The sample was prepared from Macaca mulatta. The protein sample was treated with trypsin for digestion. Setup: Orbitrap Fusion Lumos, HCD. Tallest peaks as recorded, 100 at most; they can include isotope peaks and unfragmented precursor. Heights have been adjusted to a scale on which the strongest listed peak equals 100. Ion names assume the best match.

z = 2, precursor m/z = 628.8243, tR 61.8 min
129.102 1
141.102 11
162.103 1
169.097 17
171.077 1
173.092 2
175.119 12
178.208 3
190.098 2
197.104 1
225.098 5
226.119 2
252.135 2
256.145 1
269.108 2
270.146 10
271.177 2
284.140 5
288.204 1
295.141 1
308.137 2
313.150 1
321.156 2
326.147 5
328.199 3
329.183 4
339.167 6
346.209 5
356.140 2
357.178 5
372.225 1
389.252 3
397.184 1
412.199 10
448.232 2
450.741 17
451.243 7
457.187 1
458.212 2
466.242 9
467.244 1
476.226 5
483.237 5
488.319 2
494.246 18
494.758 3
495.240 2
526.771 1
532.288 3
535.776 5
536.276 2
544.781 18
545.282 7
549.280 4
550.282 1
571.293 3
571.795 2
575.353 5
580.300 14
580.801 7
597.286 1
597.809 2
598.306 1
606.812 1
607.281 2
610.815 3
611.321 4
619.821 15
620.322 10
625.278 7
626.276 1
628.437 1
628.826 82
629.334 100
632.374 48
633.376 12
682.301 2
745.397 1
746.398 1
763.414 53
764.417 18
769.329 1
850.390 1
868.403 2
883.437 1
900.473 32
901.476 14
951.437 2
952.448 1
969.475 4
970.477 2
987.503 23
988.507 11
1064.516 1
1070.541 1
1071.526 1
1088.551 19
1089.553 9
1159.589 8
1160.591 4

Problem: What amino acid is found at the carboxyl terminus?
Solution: Arginine [R].

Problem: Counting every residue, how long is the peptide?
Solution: Length: 12 residues.

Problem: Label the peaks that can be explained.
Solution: prec^2 (628.83) | y7 (763.41) | y6 (632.37) | y8 (900.47) | y9 (987.50) | y10 (1088.55) | y10^2 (544.78) | y7 isotope (764.42) | y8^2 (450.74) | b2 (169.10) | prec-H2O^2 (619.82) | y11^2 (580.30) | y8 isotope (901.48) | y6 isotope (633.38) | y1 (175.12) | a2 (141.10) | y9 isotope (988.51) | prec-H2O^2 isotope (620.32) | b3 (270.15) | y10 isotope (1089.55) | y11 (1159.59) | y10^2 isotope (545.28) | b6 (625.28) | y11^2 isotope (580.80) | y8^2 isotope (451.24) | b4-H2O (339.17) | b5-H2O (476.23) | y5 (575.35) | b4 (357.18) | internal SH (225.10) | internal TSH (326.15) | y10-H2O^2 (535.78) | y11 isotope (1160.59) | a4 (329.18) | y3 (389.25) | y11-H2O^2 (571.29) | internal TSH-H2O (308.14) | b10-H2O (951.44) | y4 (488.32) | internal HM (269.11) | b7 (682.30) | internal SHM (356.14) | b3-H2O (252.14) | y10-H2O^2 isotope (536.28) | y2-NH3 (271.18) | b9 (868.40) | y11-H2O^2 isotope (571.80) | internal AT (173.09) | internal ATSH (397.18) | internal TSHM (457.19) | b6 isotope (626.28) | b11-H2O (1064.52) | y2 (288.20) | internal SH-CO (197.10) | b10-H2O isotope (952.45) | y3-NH3 (372.23) | y10-H2O (1070.54) | b9-H2O (850.39) | y10-NH3 (1071.53) | y7-H2O (745.40) | b8 (769.33) | a6 (597.29)

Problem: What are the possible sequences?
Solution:
1. PATSHMGSVTIR - 99%

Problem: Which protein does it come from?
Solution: Complement C3 (C3, H9EXI6), residues 78 to 89 (shared; other genes: 1).

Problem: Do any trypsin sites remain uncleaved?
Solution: Zero.

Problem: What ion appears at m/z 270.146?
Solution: What appears at m/z 270.146 is b3, namely the first 3 residues (PAT), charge 1+.

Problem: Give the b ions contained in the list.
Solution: b2, b3, b4, b6, b7, b8 and b9.